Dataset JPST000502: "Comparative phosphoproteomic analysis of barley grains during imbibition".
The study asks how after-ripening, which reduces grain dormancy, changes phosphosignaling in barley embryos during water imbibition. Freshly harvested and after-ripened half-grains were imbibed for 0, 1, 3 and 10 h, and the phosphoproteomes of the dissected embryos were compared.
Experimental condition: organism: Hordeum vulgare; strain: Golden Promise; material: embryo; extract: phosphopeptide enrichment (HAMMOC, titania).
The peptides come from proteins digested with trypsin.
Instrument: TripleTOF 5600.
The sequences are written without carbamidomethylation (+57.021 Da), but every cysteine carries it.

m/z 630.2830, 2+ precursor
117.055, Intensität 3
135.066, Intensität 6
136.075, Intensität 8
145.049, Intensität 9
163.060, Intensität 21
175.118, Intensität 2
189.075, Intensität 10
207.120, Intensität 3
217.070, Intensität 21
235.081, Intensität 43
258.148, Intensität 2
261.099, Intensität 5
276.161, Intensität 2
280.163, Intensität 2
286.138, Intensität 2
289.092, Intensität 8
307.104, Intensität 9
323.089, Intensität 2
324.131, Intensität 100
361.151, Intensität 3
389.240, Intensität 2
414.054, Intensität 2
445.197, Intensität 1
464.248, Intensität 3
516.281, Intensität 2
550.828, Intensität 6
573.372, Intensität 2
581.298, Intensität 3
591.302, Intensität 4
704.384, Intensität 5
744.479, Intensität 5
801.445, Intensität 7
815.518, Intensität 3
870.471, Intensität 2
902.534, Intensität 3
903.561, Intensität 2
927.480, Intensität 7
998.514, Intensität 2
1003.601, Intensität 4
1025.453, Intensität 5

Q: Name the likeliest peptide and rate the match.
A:
1. YAGS[Phospho]PLSDLEK [99%]

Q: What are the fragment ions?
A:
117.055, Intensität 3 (?)
135.066, Intensität 6 (?)
136.075, Intensität 8 (imm(Y))
145.049, Intensität 9 (?)
163.060, Intensität 21 (?)
175.118, Intensität 2 (?)
189.075, Intensität 10 (?)
207.120, Intensität 3 (?)
217.070, Intensität 21 (?)
235.081, Intensität 43 (?)
258.148, Intensität 2 (y2-H2O)
261.099, Intensität 5 (?)
276.161, Intensität 2 (?)
280.163, Intensität 2 (?)
286.138, Intensität 2 (?)
289.092, Intensität 8 (?)
307.104, Intensität 9 (?)
323.089, Intensität 2 (?)
324.131, Intensität 100 (?)
361.151, Intensität 3 (b4-H3PO4)
389.240, Intensität 2 (y3)
414.054, Intensität 2 (?)
445.197, Intensität 1 (?)
464.248, Intensität 3 (y9-H3PO4^2)
516.281, Intensität 2 (?)
550.828, Intensität 6 (?)
573.372, Intensität 2 (?)
581.298, Intensität 3 (prec-H3PO4^2)
591.302, Intensität 4 (y5)
704.384, Intensität 5 (y6)
744.479, Intensität 5 (?)
801.445, Intensität 7 (y7)
815.518, Intensität 3 (?)
870.471, Intensität 2 (y8-H3PO4)
902.534, Intensität 3 (?)
903.561, Intensität 2 (?)
927.480, Intensität 7 (y9-H3PO4)
998.514, Intensität 2 (y10-H3PO4)
1003.601, Intensität 4 (?)
1025.453, Intensität 5 (y9)

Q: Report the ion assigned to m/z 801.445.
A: At m/z 801.445: y7, corresponding to the last 7 residues (PLSDLEK), charge 1+.

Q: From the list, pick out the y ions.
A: y3, y5, y6, y7 and y9.

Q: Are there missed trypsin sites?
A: No missed cleavages.